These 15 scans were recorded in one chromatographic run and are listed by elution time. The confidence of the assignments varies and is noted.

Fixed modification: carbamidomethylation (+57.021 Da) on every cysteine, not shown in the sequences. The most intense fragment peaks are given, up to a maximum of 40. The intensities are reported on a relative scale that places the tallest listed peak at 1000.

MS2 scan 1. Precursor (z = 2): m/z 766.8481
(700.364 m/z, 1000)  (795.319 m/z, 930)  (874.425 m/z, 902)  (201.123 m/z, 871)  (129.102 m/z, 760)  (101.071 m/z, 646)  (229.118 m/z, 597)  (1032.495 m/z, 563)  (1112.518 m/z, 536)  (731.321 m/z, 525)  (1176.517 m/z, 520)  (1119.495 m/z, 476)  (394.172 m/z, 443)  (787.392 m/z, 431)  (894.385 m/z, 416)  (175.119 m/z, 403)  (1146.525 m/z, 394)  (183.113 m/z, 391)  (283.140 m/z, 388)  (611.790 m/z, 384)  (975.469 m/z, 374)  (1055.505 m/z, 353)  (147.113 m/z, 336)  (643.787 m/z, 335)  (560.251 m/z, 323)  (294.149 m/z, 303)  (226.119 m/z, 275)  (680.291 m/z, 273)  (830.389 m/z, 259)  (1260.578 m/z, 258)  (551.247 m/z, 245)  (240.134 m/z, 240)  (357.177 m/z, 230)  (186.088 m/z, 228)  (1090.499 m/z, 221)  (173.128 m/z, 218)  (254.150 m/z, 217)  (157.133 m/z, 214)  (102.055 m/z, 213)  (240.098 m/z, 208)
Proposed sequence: not identified

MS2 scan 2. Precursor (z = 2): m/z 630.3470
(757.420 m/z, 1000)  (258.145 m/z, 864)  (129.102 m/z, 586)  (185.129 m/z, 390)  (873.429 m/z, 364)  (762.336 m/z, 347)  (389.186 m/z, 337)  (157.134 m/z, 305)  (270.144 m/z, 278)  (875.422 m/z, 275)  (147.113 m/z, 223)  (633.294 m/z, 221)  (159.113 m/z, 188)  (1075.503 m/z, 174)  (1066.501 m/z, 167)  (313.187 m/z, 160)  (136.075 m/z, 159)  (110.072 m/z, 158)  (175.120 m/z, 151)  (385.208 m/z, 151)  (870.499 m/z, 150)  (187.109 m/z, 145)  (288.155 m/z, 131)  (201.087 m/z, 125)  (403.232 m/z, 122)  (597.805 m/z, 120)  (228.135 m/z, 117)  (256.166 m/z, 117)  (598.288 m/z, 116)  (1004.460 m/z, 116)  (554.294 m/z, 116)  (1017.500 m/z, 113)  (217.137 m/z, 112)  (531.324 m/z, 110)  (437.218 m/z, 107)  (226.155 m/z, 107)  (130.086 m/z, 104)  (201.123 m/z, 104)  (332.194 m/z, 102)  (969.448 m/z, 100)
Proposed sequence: SGLMIPEKAQGK via the M+1 peak
Posterior probability: 0.99
Assignments:
y7	757.420
b3	258.145
y1-H2O	129.102
b4	389.186
y1	147.113
y8	870.499
y2-NH3	187.109
y4	403.232
internal PEKAQ	554.294
y5	531.324
y1-NH3	130.086
y3	332.194

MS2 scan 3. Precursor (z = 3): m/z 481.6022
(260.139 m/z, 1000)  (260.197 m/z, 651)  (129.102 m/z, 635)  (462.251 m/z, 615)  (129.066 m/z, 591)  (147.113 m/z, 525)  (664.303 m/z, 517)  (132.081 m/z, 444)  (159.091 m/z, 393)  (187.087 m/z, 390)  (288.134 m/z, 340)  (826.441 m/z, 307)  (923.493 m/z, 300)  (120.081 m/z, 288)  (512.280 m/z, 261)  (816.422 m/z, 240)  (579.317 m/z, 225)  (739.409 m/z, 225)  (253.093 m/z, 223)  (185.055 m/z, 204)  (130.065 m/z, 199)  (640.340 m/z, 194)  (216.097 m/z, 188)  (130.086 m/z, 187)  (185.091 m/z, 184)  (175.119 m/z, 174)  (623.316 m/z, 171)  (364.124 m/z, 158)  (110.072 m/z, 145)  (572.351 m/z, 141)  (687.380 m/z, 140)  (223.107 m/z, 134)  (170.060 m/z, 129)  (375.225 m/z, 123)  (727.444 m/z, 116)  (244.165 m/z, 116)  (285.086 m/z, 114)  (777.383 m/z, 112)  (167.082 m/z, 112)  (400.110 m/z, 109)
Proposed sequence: TNVALKEN[Deamidated]GVQLR
Posterior probability: 0.80
Assignments:
y7	816.422
b2	216.097
y1	175.119
y5	572.351
y6	687.380

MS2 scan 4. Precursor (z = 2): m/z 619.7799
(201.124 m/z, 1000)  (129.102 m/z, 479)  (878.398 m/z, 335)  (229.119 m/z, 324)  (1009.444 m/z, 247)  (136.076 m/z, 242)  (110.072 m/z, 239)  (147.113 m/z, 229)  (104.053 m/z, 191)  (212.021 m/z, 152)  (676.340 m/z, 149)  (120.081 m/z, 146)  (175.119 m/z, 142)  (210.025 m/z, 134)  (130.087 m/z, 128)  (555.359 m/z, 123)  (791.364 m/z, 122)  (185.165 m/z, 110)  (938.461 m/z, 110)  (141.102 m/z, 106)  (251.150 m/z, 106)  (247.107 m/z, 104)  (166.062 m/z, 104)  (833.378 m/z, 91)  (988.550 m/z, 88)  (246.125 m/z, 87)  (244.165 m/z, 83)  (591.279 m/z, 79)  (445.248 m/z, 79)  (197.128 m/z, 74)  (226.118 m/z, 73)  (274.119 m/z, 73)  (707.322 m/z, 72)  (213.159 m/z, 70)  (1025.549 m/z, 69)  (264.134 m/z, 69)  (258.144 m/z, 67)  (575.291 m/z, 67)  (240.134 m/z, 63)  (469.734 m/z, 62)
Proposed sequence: DIMSDTSGHFK via the M+1 peak
Posterior probability: 0.99
Assignments:
a2	201.124
y1-H2O	129.102
y8	878.398
b2	229.119
y9	1009.444
imm. H	110.072
y1	147.113
imm. M	104.053
y6	676.340
imm. F	120.081
y1-NH3	130.087
y7	791.364
y5	575.291

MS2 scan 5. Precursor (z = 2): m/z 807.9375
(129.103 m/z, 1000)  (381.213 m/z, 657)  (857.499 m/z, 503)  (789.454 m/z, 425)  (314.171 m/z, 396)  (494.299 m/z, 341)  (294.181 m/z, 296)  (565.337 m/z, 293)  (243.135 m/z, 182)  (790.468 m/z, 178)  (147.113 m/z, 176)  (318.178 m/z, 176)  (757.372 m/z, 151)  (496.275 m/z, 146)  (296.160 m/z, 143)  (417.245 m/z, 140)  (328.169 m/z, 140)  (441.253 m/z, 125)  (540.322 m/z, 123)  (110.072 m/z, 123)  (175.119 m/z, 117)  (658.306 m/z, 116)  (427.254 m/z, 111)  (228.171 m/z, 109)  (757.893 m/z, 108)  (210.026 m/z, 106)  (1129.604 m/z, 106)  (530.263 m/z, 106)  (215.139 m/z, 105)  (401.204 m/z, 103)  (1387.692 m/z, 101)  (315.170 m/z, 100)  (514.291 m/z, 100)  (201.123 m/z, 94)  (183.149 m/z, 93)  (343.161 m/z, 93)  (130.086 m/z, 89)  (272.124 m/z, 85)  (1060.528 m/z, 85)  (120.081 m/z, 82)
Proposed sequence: VKDADEVPMVLVGNK via the M+1 peak
Posterior probability: 0.99
Assignments:
y1-H2O	129.103
y8	857.499
y1	147.113
y3	318.178
b7	757.372
y4	417.245
internal VPM	328.169
internal PMVL	441.253
internal PMVLV	540.322
b6	658.306
b2	228.171
y14++	757.893
y1-NH3	130.086

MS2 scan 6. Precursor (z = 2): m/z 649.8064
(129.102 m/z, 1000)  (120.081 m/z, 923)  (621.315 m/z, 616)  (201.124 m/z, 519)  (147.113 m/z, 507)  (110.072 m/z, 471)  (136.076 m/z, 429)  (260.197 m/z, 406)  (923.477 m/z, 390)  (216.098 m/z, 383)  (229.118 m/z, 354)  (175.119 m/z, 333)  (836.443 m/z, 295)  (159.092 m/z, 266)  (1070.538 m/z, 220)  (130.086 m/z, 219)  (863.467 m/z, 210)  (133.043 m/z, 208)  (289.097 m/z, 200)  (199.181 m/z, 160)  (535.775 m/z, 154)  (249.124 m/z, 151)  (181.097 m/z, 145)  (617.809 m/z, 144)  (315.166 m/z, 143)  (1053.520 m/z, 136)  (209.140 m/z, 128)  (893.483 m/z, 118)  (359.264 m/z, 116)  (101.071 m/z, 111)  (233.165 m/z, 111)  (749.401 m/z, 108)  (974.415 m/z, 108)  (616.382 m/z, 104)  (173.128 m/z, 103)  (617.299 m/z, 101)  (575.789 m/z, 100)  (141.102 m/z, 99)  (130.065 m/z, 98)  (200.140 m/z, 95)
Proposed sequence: M[Oxidation]PCNYAWVLK via the M+1 peak
Posterior probability: 0.98
Assignments:
y1-H2O	129.102
y1	147.113
imm. Y	136.076
y2	260.197
imm. W	159.092
y1-NH3	130.086
imm. C(cam)	133.043
b2-CH4SO	181.097
y8	1053.520
y7	893.483
y3	359.264
b8-CH4SO	974.415
y5	616.382
y9++	575.789

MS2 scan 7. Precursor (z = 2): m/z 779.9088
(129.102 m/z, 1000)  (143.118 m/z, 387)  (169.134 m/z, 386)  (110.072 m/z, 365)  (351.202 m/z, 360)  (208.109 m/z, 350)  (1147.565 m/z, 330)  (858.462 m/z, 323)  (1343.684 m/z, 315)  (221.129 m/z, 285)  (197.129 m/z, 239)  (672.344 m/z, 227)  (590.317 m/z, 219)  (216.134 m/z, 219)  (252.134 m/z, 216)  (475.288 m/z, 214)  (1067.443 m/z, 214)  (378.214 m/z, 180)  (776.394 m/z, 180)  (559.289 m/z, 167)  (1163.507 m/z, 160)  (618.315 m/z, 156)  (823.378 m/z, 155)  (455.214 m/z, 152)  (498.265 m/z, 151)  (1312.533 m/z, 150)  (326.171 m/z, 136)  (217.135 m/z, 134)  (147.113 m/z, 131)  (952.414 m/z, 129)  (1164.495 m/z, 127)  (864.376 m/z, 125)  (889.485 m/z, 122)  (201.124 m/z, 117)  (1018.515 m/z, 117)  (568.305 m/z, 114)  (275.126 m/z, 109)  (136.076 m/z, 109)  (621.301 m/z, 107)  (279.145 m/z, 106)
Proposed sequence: SKPVEELWDSLQK
Posterior probability: 0.99
Assignments:
y1-H2O	129.102
y9	1147.565
y11	1343.684
y11++	672.344
y5	590.317
b2	216.134
y4	475.288
y6	776.394
internal PVEE	455.214
internal PVE	326.171
y1	147.113
y7	889.485
y8	1018.515

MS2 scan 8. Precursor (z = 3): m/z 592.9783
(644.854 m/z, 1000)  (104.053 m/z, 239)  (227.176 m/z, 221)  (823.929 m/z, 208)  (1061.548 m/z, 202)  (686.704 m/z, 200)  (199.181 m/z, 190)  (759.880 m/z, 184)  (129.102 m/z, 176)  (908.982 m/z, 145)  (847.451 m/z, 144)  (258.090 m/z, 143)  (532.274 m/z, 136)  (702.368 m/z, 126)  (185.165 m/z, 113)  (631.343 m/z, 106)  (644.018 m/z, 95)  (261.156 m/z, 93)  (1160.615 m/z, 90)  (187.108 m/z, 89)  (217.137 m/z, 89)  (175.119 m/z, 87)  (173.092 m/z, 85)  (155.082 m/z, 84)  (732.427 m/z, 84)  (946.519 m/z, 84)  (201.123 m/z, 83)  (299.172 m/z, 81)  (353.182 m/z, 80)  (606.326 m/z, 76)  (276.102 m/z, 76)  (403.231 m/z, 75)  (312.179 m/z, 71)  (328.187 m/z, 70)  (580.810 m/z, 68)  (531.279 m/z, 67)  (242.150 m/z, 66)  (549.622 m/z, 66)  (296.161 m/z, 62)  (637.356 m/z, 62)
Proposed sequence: LPGTIYTAAQEVEAAGGK via the M+1 peak
Posterior probability: 0.60
Assignments:
y1-H2O	129.102
y6	532.274
y7	631.343
y3	261.156
y2-NH3	187.108
y5	403.231

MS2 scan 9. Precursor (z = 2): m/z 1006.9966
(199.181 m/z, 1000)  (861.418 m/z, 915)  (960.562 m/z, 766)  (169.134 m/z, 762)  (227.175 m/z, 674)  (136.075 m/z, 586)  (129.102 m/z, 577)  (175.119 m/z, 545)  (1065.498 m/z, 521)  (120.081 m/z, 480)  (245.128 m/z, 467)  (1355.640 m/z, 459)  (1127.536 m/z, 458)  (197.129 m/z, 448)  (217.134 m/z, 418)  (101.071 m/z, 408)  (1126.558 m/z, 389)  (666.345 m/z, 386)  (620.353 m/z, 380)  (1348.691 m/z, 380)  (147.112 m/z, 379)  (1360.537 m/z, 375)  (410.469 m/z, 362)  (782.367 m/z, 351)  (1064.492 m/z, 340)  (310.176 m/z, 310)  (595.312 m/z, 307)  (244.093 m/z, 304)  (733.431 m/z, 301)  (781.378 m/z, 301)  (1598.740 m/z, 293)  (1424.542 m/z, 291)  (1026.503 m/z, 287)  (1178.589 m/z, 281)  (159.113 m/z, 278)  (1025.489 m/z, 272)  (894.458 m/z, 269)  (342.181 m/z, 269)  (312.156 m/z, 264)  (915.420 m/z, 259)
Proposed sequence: LLSTGDADLTMLDAGDIYK via the M+1 peak
Posterior probability: 0.99
Assignments:
a2	199.181
b2	227.175
imm. Y	136.075
y1-H2O	129.102
y10	1126.558
y6	666.345
y1	147.112
y2	310.176
y5	595.312
internal GDA	244.093
y7	781.378
y9	1025.489
y8	894.458

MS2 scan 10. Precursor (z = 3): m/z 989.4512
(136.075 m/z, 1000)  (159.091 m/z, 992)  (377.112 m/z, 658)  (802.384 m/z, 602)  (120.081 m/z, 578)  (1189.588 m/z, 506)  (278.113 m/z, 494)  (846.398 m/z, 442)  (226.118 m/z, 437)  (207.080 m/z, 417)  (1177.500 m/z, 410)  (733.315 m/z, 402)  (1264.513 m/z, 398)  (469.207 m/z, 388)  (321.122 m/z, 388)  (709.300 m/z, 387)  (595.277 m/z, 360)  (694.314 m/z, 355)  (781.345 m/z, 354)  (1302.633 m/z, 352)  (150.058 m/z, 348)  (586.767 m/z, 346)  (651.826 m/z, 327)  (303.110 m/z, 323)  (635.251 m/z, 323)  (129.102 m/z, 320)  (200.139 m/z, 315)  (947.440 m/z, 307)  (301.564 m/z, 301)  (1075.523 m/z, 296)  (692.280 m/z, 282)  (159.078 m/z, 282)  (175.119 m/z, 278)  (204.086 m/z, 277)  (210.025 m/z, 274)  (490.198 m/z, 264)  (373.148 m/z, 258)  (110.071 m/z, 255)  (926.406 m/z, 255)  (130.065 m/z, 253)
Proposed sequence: TCDIKDITQNINWVSPQGGEGPAYNGM via the M+1 peak
Posterior probability: 0.75
Close rivals: TCDIKDITQNIN[Deamidated]WVSPQGGEGPAYNGM, probability 0.20
Assignments (first sequence):
imm. Y	136.075
imm. W	159.091
b3	377.112
internal YN	278.113
b7	846.398
internal PQ	226.118
y2	207.080
y12	1177.500
b6	733.315
y13	1264.513
internal PQGGE	469.207
y3	321.122
y7	709.300
b10++	595.277
b11	1302.633
y1	150.058
b10-NH3++	586.767
b11++	651.826
y3-H2O	303.110
y6-NH3	635.251
b8	947.440
b9	1075.523
y7-NH3	692.280
b4	490.198

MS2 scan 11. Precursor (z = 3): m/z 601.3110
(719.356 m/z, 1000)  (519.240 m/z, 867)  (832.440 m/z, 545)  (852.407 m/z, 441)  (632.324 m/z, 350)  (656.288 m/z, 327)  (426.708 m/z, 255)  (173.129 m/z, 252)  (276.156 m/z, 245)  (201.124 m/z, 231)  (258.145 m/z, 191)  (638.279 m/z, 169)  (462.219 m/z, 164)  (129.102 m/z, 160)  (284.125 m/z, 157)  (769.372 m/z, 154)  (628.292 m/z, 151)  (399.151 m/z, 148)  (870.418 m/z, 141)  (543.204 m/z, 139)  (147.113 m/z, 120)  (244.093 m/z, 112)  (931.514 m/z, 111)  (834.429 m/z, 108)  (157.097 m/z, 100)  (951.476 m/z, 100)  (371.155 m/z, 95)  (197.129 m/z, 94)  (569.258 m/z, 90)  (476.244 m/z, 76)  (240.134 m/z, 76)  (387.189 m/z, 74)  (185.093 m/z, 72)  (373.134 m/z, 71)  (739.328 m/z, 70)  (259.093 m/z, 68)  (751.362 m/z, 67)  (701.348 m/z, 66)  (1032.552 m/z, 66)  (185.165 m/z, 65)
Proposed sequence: SPADDGLLTVLSLGGEEK via the M+1 peak
Posterior probability: 0.99
Assignments:
y7	719.356
y5	519.240
y8	832.440
b9-H2O	852.407
y6	632.324
b7	656.288
internal TV-CO	173.129
y2	276.156
internal TV	201.124
y2-H2O	258.145
b7-H2O	638.279
y4	462.219
y1-H2O	129.102
internal PAD	284.125
b8	769.372
a7	628.292
internal PADD	399.151
b9	870.418
b6	543.204
y1	147.113
internal GGE	244.093
y9	931.514
a2	157.097
b10-H2O	951.476
b4	371.155
internal PADDGL	569.258
y3-H2O	387.189
b2	185.093
internal GGEE	373.134
internal EE	259.093
b8-H2O	751.362
y7-H2O	701.348
y10	1032.552

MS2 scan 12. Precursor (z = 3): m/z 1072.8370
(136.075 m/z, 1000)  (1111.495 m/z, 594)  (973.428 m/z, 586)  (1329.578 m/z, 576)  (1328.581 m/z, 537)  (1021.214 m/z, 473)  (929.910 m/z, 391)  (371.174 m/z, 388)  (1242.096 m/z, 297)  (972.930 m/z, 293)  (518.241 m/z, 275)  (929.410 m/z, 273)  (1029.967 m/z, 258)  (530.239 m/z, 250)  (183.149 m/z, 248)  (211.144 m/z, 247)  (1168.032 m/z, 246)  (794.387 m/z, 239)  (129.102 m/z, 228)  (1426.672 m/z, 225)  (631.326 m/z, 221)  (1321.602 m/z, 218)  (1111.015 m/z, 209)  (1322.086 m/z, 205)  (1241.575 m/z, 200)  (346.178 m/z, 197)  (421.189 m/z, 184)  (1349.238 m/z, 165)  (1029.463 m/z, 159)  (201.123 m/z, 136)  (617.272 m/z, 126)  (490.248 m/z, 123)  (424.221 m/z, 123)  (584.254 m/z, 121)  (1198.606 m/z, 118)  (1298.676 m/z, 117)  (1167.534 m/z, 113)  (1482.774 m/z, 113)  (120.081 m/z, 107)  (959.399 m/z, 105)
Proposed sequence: ISYPLCFIYISPSGCKPELCMMYAGTR via the M+2 peak
Posterior probability: 0.90
Assignments:
imm. Y	136.075
y17++ M+1	973.428
y11 M+1	1329.578
y11	1328.581
y16++ M+1	929.910
internal PLC	371.174
y17++	972.930
internal PLCF	518.241
y16++	929.410
y18++ M+1	1029.967
internal PSGCK	530.239
y20++ M+1	1168.032
internal PLCFIY	794.387
internal PLCFI	631.326
y19++	1111.015
b3-H2O	346.178
internal LCF	421.189
y18++	1029.463
b2	201.123
internal FIY	424.221
internal CFIY	584.254
y20++	1167.534
imm. F	120.081

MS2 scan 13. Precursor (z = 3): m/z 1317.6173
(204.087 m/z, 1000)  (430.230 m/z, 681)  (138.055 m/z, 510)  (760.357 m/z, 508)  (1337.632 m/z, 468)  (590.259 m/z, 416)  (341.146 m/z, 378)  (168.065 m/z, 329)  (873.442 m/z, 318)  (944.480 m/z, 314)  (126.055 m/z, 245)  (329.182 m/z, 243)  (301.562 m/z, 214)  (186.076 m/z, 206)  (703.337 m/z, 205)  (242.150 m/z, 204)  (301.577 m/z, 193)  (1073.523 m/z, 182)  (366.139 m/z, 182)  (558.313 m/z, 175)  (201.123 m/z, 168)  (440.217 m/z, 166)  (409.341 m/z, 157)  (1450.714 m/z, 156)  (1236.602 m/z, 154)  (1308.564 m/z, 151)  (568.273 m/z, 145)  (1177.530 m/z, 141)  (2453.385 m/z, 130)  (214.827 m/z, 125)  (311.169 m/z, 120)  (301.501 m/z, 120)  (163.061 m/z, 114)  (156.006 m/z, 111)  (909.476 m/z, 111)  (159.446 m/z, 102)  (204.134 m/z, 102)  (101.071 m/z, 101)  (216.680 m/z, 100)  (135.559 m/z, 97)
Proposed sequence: AGISPDQVQVVELHDCFSCNELITYEALGLCPEGK via the M+2 peak
Posterior probability: 0.40
Close rivals: AGISPDQVQVVELHDCFSCN[Deamidated]ELITYEALGLCPEGK via the M+1 peak, probability 0.30; AGISPDQVQ[Deamidated]VVELHDCFSCNELITYEALGLCPEGK via the M+1 peak, probability 0.10; AGISPDQ[Deamidated]VQVVELHDCFSCNELITYEALGLCPEGK via the M+1 peak, probability 0.10
Assignments (first sequence):
y4	430.230
y7	760.357
y12	1337.632
y5	590.259
internal PDQ	341.146
y8	873.442
y9	944.480
b4	329.182
y6	703.337
b3	242.150
y10	1073.523
internal IS	201.123
y13	1450.714
y11	1236.602
internal PDQVQ	568.273
b4-H2O	311.169
y2	204.134
a2	101.071

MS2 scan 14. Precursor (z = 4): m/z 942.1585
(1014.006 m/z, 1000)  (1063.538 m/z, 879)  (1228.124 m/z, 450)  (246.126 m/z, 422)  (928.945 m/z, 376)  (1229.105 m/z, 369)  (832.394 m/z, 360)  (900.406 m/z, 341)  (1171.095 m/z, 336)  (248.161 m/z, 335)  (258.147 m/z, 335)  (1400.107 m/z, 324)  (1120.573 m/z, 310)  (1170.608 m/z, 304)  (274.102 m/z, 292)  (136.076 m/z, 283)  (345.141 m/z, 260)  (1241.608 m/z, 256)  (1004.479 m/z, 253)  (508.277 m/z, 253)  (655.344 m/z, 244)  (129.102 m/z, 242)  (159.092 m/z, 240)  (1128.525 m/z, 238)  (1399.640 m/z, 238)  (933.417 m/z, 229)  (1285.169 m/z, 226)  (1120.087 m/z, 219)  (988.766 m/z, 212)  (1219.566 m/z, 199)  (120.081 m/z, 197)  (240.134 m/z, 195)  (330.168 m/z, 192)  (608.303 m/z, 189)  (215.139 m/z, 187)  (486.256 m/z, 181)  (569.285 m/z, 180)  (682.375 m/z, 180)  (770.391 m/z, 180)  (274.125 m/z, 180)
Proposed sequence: TGDAWCIYPTYDFTHCLCDSIENISHSLCTK via the M+1 peak
Posterior probability: 0.45
Close rivals: TGDAWCIYPTYDFTHCLCDSIEN[Deamidated]ISHSLCTK, probability 0.10
Assignments (first sequence):
y7	832.394
y2	248.161
b3	274.102
imm. Y	136.076
b4	345.141
y1-H2O	129.102
imm. W	159.092
y23++	1399.640
y23+++	933.417
imm. F	120.081
internal SIE	330.168
y5	608.303

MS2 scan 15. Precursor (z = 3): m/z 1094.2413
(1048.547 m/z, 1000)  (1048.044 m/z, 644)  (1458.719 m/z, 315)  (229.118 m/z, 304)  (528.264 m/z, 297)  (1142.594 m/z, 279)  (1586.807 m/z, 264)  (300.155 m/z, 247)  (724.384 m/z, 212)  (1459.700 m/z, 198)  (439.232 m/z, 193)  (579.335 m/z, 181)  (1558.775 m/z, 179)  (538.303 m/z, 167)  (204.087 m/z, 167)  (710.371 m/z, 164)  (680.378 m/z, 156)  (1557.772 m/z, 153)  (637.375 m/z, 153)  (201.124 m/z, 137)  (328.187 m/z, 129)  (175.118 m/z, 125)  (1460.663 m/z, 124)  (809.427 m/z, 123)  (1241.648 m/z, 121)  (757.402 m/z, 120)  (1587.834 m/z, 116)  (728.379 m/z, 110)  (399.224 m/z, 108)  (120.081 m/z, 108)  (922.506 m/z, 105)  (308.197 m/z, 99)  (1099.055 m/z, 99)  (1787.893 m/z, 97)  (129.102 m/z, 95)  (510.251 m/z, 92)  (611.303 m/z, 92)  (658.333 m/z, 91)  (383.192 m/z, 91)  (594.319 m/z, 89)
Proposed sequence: EVVEAVTIIETPPIMVVGCVGYIETPHGLR via the M+2 peak
Posterior probability: 0.98
Assignments:
y19++ M+1	1048.547
y19++	1048.044
y13	1458.719
b2	229.118
b5	528.264
y10	1142.594
internal VEA	300.155
y5	579.335
y14 M+1	1558.775
internal PPIMV	538.303
b7-H2O	710.371
y6	680.378
y14	1557.772
internal PPIMVV	637.375
a2	201.124
b3	328.187
y1	175.118
y7	809.427
y11	1241.648
b7	728.379
internal VVEA	399.224
y8	922.506
internal PPI	308.197
y16	1787.893
b5-H2O	510.251

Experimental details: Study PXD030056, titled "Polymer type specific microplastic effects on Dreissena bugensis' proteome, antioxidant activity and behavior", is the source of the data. Organism(s): Dreissena rostriformis bugensis. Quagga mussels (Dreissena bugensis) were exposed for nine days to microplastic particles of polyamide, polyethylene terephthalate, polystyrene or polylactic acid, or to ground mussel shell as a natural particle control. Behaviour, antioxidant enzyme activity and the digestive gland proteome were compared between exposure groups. Conditions of this sample: material: digestive gland. The protein sample was treated with trypsin for digestion. The mass spectrometer was Q Exactive HF-X.